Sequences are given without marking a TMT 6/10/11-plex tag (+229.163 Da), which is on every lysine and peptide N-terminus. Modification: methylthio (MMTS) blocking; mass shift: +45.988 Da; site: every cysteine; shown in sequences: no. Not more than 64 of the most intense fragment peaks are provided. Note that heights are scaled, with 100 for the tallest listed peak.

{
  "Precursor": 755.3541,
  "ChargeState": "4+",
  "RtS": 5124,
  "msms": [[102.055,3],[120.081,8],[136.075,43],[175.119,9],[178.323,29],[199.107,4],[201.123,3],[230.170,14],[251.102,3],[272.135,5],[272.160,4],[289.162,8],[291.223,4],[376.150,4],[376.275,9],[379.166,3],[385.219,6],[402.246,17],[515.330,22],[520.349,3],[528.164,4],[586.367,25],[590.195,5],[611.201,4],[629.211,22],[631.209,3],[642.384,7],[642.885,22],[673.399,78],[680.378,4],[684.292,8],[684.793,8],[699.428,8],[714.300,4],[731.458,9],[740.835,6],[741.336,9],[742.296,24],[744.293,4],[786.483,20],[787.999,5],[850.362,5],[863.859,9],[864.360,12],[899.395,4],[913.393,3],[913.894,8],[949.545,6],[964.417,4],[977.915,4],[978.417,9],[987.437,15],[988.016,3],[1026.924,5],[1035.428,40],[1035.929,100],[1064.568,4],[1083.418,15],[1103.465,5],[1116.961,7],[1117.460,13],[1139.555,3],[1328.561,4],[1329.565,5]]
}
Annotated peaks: 673.399: y6 | 136.075: imm(Y) | 1035.428: b15^2+ | 586.367: y5 | 742.296: b4 | 515.330: y4 | 629.211: b3 | 786.483: y7 | 402.246: y3 | 1083.418: b7 | 230.170: intact tag | 1117.460: b16^2+ iso1 | 864.360: b12^2+ iso1 | 175.119: y1 | 741.336: b10^2+ iso1 | 863.859: b12^2+ | 978.417: b14^2+ iso1 | 289.162: y2 | 684.793: b9^2+ iso1 | 684.292: b9^2+ | 1116.961: b16^2+ | 740.835: b10^2+ | 949.545: y8 | 385.219: y3-NH3 | 272.135: y2-NH3 | 590.195: internal PCVED | 1064.568: y9 | 714.300: a4 | 272.160: internal LSA | 611.201: b3-H2O | 977.915: b14^2+ | 528.164: b2 | 201.123: internal LS | 379.166: b1 | 913.393: b13^2+ | 102.055: imm(E)
Best hit: CCTLPEDQRLPCVEDYLSAILNR
Confidence in the match: 99%
PTMs: only the fixed ones
Elemental formula: C123[13C]4H209N32[15N]O39S6
Calculated mass: 3017.3814 Da
Precursor mass error: +1.9 ppm
Explained intensity: 62%
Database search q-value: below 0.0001

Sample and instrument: Organism of origin: Mus musculus. Recorded for this sample: strain: C57BL/6J; material: quadriceps muscle; extract: TiO2 phosphopeptide enrichment (acetyl-lysine flow-through); sex: male; mixed groups: young, aged, aged + Corylin, pooled reference. Proteolytic enzyme: trypsin. MS/MS acquired on Orbitrap Fusion Lumos.